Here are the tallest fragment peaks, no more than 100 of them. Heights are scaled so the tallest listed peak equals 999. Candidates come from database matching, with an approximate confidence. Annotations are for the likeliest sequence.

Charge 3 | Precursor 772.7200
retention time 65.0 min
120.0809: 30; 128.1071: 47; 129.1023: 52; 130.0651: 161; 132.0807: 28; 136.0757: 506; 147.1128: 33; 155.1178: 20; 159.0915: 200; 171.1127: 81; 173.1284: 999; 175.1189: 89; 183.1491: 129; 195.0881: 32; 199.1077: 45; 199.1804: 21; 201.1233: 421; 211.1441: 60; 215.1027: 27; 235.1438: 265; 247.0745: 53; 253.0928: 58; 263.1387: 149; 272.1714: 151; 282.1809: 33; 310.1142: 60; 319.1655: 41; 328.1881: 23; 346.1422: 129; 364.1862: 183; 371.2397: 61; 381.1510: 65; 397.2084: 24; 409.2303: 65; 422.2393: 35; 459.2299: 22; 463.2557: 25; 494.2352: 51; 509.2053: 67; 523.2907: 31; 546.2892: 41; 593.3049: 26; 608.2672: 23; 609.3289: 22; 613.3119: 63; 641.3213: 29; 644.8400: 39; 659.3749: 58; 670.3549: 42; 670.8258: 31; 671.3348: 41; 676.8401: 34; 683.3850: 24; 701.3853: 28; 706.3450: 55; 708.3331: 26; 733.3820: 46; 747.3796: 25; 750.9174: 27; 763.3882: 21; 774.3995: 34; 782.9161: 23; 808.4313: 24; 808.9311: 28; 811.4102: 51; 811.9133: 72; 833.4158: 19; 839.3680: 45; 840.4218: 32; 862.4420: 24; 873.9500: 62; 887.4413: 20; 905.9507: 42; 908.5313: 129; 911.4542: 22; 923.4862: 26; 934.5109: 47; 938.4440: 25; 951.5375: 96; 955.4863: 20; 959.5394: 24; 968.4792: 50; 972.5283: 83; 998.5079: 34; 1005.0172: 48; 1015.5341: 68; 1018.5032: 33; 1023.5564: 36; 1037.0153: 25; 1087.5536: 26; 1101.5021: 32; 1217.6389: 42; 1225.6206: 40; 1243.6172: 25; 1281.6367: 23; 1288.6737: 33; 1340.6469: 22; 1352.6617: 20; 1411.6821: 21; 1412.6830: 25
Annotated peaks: no ion series assigned
Interpretation: not identified
Observed mass: 2315.138 Da

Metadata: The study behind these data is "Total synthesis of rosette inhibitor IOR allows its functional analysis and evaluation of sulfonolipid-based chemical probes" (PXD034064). The proteins were cleaved with trypsin.